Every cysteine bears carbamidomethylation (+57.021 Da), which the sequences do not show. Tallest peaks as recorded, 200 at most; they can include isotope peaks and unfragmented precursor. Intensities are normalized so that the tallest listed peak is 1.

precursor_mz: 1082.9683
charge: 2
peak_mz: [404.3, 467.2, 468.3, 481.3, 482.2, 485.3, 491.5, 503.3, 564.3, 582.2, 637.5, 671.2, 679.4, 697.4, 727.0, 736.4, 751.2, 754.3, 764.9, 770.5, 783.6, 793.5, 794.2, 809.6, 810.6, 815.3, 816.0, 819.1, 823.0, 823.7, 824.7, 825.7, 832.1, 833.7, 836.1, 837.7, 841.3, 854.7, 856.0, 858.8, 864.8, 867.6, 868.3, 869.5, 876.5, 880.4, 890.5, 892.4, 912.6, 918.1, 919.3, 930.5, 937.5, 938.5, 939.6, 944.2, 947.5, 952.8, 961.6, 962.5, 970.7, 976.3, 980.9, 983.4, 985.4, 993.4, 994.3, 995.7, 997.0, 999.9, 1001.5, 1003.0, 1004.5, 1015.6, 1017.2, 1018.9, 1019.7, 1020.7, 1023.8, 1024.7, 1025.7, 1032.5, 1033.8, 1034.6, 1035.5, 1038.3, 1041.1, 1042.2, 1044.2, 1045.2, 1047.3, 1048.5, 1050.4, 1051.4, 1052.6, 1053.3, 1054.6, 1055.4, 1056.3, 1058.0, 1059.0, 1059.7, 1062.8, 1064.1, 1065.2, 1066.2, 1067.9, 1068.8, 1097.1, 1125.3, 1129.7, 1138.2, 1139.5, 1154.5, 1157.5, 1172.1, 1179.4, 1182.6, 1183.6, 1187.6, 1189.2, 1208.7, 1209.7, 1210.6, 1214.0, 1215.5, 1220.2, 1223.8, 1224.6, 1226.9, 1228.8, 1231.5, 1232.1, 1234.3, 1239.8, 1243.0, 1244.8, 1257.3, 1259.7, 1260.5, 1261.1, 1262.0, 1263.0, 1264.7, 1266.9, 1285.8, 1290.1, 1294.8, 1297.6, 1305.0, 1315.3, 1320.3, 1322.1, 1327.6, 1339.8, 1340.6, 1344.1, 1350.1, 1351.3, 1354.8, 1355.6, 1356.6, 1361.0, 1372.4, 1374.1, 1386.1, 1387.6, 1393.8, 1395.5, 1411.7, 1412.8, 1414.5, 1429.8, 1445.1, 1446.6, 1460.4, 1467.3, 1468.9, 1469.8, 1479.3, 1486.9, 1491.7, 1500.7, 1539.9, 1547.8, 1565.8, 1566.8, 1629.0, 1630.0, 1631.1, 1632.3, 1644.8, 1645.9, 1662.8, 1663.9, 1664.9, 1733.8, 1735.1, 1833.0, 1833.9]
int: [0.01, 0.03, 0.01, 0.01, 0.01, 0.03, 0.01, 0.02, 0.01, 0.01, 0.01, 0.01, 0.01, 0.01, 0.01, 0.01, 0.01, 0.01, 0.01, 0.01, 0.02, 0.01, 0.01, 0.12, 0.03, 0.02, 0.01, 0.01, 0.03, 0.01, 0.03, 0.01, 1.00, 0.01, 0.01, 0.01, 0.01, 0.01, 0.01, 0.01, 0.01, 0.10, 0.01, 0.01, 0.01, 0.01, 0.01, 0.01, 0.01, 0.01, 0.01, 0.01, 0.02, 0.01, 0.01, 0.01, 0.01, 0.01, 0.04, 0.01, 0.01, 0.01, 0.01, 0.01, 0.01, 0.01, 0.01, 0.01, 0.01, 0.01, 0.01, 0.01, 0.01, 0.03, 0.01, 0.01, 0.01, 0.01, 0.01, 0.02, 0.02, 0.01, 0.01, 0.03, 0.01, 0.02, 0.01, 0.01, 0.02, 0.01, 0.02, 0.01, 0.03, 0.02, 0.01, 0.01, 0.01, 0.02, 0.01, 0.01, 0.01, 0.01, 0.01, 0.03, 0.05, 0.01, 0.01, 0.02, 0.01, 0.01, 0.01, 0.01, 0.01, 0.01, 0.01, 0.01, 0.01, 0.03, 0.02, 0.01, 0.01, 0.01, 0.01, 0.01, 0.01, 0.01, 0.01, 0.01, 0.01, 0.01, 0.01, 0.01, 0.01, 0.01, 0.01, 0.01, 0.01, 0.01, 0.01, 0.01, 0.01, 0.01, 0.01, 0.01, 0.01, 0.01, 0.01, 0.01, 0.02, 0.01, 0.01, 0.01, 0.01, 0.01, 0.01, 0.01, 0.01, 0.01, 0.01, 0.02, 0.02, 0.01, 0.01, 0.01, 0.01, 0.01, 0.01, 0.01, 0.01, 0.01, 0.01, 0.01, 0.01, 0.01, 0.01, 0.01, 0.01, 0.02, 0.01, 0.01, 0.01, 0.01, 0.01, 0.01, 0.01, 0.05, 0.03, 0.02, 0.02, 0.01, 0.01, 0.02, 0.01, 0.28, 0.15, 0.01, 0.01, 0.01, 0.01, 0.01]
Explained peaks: b6-H2O at 485.3, y20-H2O 2+ at 823.0, y20 2+ at 832.1, y21 2+ at 867.6, y23 2+ at 961.6, y14 at 1182.6, y14 iso1 at 1183.6, y19 at 1565.8, y19 iso1 at 1566.8, y20 at 1662.8, y20 iso1 at 1663.9
Proposed sequence: DGASTAPPGGGDTGSGSGGSTSAASR
Assignment confidence: confident
Mods: none
Elemental formula: C82H133N29O40
Calculated mass: 2163.9265 Da
Error: -2.0 ppm
Bond coverage: 5 of 25
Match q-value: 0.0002
Taxon: Chlamydomonas reinhardtii
Measured neutral mass: 2163.922 Da
Residues whose order the peaks leave open: D1-A3, S4-T5, P8-D12, T13-R26

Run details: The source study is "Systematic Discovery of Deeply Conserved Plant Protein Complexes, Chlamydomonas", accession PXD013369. The sample was taken from Chlamydomonas reinhardtii. Experimental condition: run type: fraction series; strain: UTEX 2337 (cell wall-less); material: whole cells; extract: nuclear extract (CelLytic PN kit); method: size exclusion fractionation (BioSep-SEC-s4000), Orbitrap Fusion; fraction: 27. Proteolytic enzyme: trypsin. Fragment m/z values are accurate only to about 0.5.